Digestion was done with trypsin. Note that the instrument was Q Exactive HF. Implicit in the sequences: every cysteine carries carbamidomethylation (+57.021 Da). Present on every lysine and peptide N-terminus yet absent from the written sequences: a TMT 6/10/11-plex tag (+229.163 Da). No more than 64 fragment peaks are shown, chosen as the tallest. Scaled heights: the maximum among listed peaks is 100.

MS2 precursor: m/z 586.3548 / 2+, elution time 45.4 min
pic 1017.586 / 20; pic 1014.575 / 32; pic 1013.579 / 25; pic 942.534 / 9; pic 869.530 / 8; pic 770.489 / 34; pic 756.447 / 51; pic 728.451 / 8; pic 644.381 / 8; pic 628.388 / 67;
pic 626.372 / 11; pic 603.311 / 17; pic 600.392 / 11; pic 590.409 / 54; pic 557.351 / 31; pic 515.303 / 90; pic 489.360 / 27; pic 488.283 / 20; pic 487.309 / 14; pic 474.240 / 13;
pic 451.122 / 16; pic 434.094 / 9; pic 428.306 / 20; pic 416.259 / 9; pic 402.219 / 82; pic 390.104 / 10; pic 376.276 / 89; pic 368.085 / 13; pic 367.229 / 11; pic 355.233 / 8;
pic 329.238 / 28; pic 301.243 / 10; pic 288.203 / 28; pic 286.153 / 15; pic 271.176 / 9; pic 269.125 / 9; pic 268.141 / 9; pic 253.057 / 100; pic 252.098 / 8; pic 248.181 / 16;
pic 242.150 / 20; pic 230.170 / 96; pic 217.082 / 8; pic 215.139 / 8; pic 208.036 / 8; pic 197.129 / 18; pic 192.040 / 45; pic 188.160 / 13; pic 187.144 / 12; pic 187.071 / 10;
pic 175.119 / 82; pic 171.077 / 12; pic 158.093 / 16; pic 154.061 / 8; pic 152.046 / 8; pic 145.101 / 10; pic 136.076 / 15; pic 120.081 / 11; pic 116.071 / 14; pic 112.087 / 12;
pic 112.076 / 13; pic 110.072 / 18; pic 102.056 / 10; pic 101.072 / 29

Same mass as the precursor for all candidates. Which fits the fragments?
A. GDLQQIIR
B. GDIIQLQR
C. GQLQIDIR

B

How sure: 0.99
Peak identities:
mz,ion
175.119,y1
416.259,y3
770.489,y6
402.219,b2
515.303,b3
628.388,b4
756.447,b5
869.530,b6
158.093,y1-NH3
286.153,y2-NH3
487.309,a3
600.392,a4
728.451,a5
355.233,internal IIQ
101.072,imm. Q
112.087,imm. R-NH3
230.170,intact tag